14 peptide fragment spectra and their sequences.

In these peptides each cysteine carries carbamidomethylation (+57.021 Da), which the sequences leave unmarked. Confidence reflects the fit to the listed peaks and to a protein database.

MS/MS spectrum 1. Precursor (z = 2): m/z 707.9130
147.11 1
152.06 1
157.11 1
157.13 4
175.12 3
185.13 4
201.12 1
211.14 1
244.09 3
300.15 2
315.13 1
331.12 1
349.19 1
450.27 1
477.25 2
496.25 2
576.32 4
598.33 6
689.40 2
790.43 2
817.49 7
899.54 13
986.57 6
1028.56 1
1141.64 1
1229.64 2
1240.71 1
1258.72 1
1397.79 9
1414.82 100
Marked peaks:
| m/z | ion |
|---|---|
| 157.11 | y1-H2O |
| 175.12 | y1 |
| 598.33 | b5 |
| 817.49 | y7 |
| 1028.56 | b9 |
| 1141.64 | b10 |
| 1240.71 | b11 |
| 1258.72 | y11 |
| 1414.82 | prec |
Top hit: RQVVDVPSFIVR [90%]
Error: +1.6 ppm

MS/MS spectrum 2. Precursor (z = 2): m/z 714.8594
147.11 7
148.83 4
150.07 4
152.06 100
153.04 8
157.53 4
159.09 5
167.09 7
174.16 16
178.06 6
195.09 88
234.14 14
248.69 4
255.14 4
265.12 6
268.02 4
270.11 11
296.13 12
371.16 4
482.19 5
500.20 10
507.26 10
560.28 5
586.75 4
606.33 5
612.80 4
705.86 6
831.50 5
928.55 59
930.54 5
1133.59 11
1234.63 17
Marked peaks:
| m/z | ion |
|---|---|
| 147.11 | y1 |
| 159.09 | imm. W |
| 167.09 | a2 |
| 195.09 | b2 |
| 234.14 | y2 |
| 296.13 | b3 |
| 482.19 | b5 |
| 507.26 | y4 |
| 606.33 | y5 |
| 705.86 | prec-H2O²⁺ |
| 1133.59 | y10 |
| 1234.63 | y11 |
Top hit: GHTADILDVSWSK [99%]
Error: -0.2 ppm

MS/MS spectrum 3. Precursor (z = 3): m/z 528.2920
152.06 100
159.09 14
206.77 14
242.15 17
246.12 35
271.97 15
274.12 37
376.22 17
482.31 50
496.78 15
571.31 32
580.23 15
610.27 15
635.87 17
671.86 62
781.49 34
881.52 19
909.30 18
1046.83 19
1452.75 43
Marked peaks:
| m/z | ion |
|---|---|
| 242.15 | b2 |
| 376.22 | y4 |
| 496.78 | y10-H2O²⁺ |
| 571.31 | y11²⁺ |
| 881.52 | y9 |
| 1452.75 | y14-NH3 |
Top hit: IQSLMEHALAIAGTK [90%]
Error: -0.4 ppm

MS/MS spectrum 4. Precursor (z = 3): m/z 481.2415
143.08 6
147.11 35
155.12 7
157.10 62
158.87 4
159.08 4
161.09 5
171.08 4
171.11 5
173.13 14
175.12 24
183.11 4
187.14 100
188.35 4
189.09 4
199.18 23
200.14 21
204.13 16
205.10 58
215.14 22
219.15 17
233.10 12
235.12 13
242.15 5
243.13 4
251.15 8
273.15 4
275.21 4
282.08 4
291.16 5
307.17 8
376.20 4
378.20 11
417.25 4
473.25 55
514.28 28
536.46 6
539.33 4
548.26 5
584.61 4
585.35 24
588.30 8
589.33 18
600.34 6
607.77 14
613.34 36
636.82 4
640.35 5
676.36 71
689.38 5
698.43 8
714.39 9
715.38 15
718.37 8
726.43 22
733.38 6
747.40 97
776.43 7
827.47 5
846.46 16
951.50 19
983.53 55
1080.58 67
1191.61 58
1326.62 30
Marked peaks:
| m/z | ion |
|---|---|
| 147.11 | y1 |
| 204.13 | y2 |
| 205.10 | a2 |
| 233.10 | b2 |
| 273.15 | y3-H2O |
| 291.16 | y3 |
| 378.20 | y4 |
| 588.30 | y6-NH3 |
| 715.38 | y7-H2O |
| 733.38 | y7 |
| 846.46 | y8 |
| 983.53 | y9 |
| 1080.58 | y10 |
| 1191.61 | y11-H2O |
Top hit: TMEPHLQNLSSGK [99%]
Error: -0.3 ppm

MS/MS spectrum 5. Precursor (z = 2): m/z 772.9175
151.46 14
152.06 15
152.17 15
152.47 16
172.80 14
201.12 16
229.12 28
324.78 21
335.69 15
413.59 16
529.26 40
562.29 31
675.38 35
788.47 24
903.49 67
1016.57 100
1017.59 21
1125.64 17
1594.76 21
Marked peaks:
| m/z | ion |
|---|---|
| 201.12 | a2 |
| 229.12 | b2 |
| 529.26 | b5 |
| 562.29 | y5 |
| 675.38 | y6 |
| 788.47 | y7 |
| 903.49 | y8 |
| 1016.57 | y9 |
Top hit: DLSNVLDIITSAQR [90%]
Error: -0.1 ppm

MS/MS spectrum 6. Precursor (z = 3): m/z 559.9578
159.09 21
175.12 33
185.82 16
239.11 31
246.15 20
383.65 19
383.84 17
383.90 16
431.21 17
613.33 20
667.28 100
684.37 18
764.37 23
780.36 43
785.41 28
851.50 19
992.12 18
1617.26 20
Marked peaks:
| m/z | ion |
|---|---|
| 613.33 | y5 |
| 667.28 | b7 |
| 684.37 | y6 |
| 780.36 | b8 |
| 785.41 | y7 |
Top hit: HQAGSDALLTAATFFK [90%]
Error: -0.4 ppm

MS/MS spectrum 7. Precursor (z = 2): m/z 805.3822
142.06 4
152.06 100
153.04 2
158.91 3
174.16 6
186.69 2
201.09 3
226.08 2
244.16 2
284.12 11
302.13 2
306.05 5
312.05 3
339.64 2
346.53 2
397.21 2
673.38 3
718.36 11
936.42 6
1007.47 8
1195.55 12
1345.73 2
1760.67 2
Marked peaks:
| m/z | ion |
|---|---|
| 201.09 | b2 |
| 284.12 | b3-H2O |
| 302.13 | b3 |
| 397.21 | b4-H2O |
| 718.36 | y6 |
| 936.42 | y8 |
| 1007.47 | y9 |
| 1195.55 | y11 |
Top hit: AETISTASMPIMDSR [90%]
Error: +0.7 ppm

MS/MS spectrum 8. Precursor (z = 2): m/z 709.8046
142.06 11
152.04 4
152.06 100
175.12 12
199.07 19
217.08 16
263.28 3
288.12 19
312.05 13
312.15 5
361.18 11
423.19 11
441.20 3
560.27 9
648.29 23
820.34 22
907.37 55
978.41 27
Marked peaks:
| m/z | ion |
|---|---|
| 175.12 | y1 |
| 199.07 | internal SE-H2O |
| 217.08 | internal SE |
| 288.12 | internal SEA |
| 312.15 | b3 |
| 361.18 | y3 |
| 423.19 | b4-H2O |
| 441.20 | b4 |
| 648.29 | y6 |
| 820.34 | y8 |
| 907.37 | y9 |
| 978.41 | y10 |
Top hit: (pyro)-QLSEASGDSAEGER [99%]
Error: -0.8 ppm

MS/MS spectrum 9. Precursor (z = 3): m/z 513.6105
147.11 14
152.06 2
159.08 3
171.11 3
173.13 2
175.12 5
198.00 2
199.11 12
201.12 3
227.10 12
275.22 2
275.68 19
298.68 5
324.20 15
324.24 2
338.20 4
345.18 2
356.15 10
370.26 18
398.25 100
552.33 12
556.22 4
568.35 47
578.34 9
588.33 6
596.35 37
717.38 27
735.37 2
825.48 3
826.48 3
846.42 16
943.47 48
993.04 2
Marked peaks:
| m/z | ion |
|---|---|
| 147.11 | y1 |
| 171.11 | internal GL |
| 199.11 | internal PT |
| 227.10 | internal PE |
| 298.68 | b6²⁺ |
| 338.20 | b7-H2O²⁺ |
| 356.15 | internal PEE |
| 370.26 | a4 |
| 398.25 | b4 |
| 556.22 | internal PEEAE |
| 578.34 | b6-H2O |
| 588.33 | y5 |
| 596.35 | b6 |
| 717.38 | y6 |
| 846.42 | y7 |
| 943.47 | y8 |
Top hit: RAGLPTPEEAEQIK [90%]
Error: -0.2 ppm

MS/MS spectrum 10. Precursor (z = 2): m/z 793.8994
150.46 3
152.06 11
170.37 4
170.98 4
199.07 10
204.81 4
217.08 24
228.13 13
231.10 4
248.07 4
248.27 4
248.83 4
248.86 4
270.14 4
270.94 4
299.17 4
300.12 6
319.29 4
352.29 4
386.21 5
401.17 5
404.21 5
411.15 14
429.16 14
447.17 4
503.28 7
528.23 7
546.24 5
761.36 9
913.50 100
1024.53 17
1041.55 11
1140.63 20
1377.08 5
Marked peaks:
| m/z | ion |
|---|---|
| 199.07 | internal SE-H2O |
| 217.08 | internal SE |
| 228.13 | internal VQ |
| 231.10 | b2 |
| 300.12 | b3-H2O |
| 386.21 | y3-H2O |
| 404.21 | y3 |
| 429.16 | b4-H2O |
| 447.17 | b4 |
| 503.28 | y4 |
| 528.23 | b5-H2O |
| 546.24 | b5 |
| 913.50 | y8 |
| 1024.53 | y9-NH3 |
| 1041.55 | y9 |
| 1140.63 | y10 |
Top hit: ETSEVQPAEIVEQK [90%]
Error: +0.5 ppm

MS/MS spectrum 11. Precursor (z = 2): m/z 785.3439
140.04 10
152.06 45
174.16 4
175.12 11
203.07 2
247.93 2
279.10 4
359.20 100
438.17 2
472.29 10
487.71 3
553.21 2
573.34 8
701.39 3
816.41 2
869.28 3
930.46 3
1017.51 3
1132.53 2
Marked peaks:
| m/z | ion |
|---|---|
| 175.12 | y1 |
| 203.07 | internal DS |
| 279.10 | internal YD |
| 359.20 | y3 |
| 438.17 | b3 |
| 472.29 | y4 |
| 573.34 | y5 |
| 701.39 | y6 |
| 816.41 | y7 |
| 869.28 | b7 |
| 930.46 | y8 |
| 1017.51 | y9 |
| 1132.53 | y10 |
Top hit: (pyro)-QYYDSNDQTLPSR [99%]
Error: -0.7 ppm

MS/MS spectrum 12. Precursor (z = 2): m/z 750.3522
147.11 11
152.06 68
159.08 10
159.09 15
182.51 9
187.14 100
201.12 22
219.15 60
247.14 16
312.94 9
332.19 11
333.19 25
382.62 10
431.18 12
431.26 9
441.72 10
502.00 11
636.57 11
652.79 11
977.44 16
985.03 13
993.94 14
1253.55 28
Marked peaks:
| m/z | ion |
|---|---|
| 147.11 | y1 |
| 159.09 | imm. W |
| 219.15 | a2 |
| 247.14 | b2 |
| 332.19 | y3 |
| 431.26 | y4 |
| 977.44 | y8 |
| 1253.55 | y10 |
Top hit: FVFECAWEVANK [90%]
Error: -1.1 ppm

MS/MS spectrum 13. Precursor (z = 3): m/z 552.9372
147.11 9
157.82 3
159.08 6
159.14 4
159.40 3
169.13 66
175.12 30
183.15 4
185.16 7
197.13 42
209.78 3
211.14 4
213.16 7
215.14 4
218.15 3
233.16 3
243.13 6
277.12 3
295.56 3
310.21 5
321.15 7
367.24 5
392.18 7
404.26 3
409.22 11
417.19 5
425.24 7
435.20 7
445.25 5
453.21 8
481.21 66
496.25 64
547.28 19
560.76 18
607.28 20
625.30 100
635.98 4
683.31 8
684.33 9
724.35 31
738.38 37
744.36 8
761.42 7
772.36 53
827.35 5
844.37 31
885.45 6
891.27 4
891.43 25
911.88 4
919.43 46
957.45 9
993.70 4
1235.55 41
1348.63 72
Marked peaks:
| m/z | ion |
|---|---|
| 175.12 | y1 |
| 321.15 | y2-NH3 |
| 409.22 | y3 |
| 496.25 | y4 |
| 607.28 | y5-H2O |
| 625.30 | y5 |
| 683.31 | b7-H2O |
| 738.38 | y6 |
| 744.36 | a8 |
| 772.36 | b8 |
| 885.45 | y7 |
| 891.43 | a9 |
| 919.43 | b9 |
Top hit: DDRGVGTAFLESAYR [90%]
Error: -0.3 ppm

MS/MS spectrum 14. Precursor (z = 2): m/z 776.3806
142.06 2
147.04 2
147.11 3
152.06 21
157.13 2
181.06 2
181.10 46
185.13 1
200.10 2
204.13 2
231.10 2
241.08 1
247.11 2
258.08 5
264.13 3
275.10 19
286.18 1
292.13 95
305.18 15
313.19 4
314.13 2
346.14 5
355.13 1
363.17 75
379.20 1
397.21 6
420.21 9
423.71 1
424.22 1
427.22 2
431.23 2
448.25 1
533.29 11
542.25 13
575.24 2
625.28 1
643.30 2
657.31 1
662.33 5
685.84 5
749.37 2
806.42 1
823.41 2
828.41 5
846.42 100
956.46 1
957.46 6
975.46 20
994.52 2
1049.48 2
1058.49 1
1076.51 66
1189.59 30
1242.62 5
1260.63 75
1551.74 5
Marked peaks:
| m/z | ion |
|---|---|
| 147.11 | y1 |
| 157.13 | internal AL-CO |
| 185.13 | internal AL |
| 200.10 | internal QA |
| 204.13 | y2 |
| 231.10 | internal TE |
| 264.13 | a2 |
| 275.10 | b2-NH3 |
| 286.18 | internal ALT |
| 292.13 | b2 |
| 305.18 | y3 |
| 313.19 | internal QAL |
| 314.13 | internal EPS |
| 346.14 | b3-NH3 |
| 363.17 | b3 |
| 420.21 | y4 |
| 423.71 | y8²⁺ |
| 427.22 | internal PSEL |
| 533.29 | y5 |
| 542.25 | internal PSELD |
| 643.30 | internal PSELDT |
| 662.33 | y6 |
| 685.84 | y13-H2O²⁺ |
| 749.37 | y7 |
| 828.41 | y8-H2O |
| 846.42 | y8 |
| 957.46 | y9-H2O |
| 975.46 | y9 |
| 1058.49 | y10-H2O |
| 1076.51 | y10 |
| 1189.59 | y11 |
| 1242.62 | y12-H2O |
| 1260.63 | y12 |
| 1551.74 | prec |
Top hit: YQALTEPSELDTGK [99%]
Error: +0.1 ppm

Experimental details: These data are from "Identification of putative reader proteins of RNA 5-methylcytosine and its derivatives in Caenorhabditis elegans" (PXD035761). The sample was obtained from Caenorhabditis elegans. RNA pulldown study to find proteins that read 5-methylcytosine (m5C) and its oxidised derivatives (hm5C, hm5Cm, f5C) in C. elegans. Biotinylated RNA baits carrying modified cytosines in single-strand, double-strand and loop contexts were incubated with whole-worm lysates from gravid adults, with beads-only and unmodified-C baits as controls, in biological triplicate. Digestion protease: trypsin. MS/MS acquired on Q Exactive. Fragment peaks have been charge-reduced to 1+ wherever their charge could be determined.